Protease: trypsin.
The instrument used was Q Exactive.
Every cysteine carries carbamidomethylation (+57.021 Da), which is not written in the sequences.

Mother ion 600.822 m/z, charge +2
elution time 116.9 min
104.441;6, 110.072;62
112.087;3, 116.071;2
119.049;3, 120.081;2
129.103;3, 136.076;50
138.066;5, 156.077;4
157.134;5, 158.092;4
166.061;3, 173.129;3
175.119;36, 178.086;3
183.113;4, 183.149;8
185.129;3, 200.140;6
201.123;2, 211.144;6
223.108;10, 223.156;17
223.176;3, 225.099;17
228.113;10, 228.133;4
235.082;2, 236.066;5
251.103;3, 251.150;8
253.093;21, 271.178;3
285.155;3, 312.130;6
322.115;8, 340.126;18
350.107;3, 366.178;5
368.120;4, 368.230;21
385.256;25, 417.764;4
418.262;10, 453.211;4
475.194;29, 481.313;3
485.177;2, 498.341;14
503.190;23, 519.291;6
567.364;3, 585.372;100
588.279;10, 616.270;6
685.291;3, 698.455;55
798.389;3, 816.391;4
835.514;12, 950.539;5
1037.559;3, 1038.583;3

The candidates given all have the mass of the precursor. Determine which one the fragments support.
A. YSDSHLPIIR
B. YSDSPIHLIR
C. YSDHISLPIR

Option: C; peptide: YSDHISLPIR. Count the b and y ions that match: 8 for A, 7 for B and 13 for C.

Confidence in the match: very strong, 99%
Marked peaks:
  175.119 y1
  385.256 y3
  498.341 y4
  585.372 y5
  698.455 y6
  835.514 y7
  418.262 y7 2+
  950.539 y8
  519.291 y9 2+
  251.103 b2
  503.190 b4
  616.270 b5
  816.391 b7
  158.092 y1-NH3
  271.178 y2-NH3
  368.230 y3-NH3
  481.313 y4-NH3
  567.364 y5-H2O
  485.177 b4-H2O
  685.291 b6-H2O
  223.108 a2
  475.194 a4
  588.279 a5
  173.129 int IS-CO
  183.113 int IS-H2O
  183.149 int LP-CO
  201.123 int IS
  211.144 int LP
  223.156 int HI-CO
  225.099 int DH-CO
  251.150 int HI
  253.093 int DH
  322.115 int SDH-H2O
  340.126 int SDH
  366.178 int DHI
  453.211 int SDHI
  110.072 Imm-H
  112.087 Imm-R-NH3
  136.076 Imm-Y